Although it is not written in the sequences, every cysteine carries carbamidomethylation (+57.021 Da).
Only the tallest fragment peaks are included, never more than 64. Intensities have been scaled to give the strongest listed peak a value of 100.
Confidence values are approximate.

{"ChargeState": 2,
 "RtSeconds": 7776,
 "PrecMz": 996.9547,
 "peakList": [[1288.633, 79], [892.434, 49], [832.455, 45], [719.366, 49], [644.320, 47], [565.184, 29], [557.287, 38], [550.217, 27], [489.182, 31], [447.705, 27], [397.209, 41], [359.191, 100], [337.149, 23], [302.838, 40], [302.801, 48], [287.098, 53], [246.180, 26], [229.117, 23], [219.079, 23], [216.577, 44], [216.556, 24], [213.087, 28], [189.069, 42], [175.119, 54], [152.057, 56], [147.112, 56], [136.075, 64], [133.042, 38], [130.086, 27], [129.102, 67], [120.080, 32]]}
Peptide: GMLDGACPGEIFTSPTPDK
Confidence: fairly confident
Modifications: only the fixed ones
Formula: C85H133N21O30S2
Calculated mass: 1991.8969 Da
Explained intensity: 43%
Observed mass: 1991.895 Da
Residues whose order the peaks leave open: G1-M2, L3-C7, P8-I11, F12-T13, P15-T16, P17-D18
Ions assigned:
imm F	120.080
y1-H2O	129.102
y1-NH3	130.086
imm C(cam)	133.042
y1	147.112
b2	189.069
y3	359.191
y5	557.287
y6	644.320
y8	892.434
y12	1288.633

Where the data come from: Organisms in this study: Candida albicans and Proteus mirabilis HI4320. Sample details: strain: HI4320; medium: KBM cell culture medium; treatment: none (unconditioned medium); time: 5 h. Proteins were cut into peptides with trypsin. Spectra from Q Exactive HF.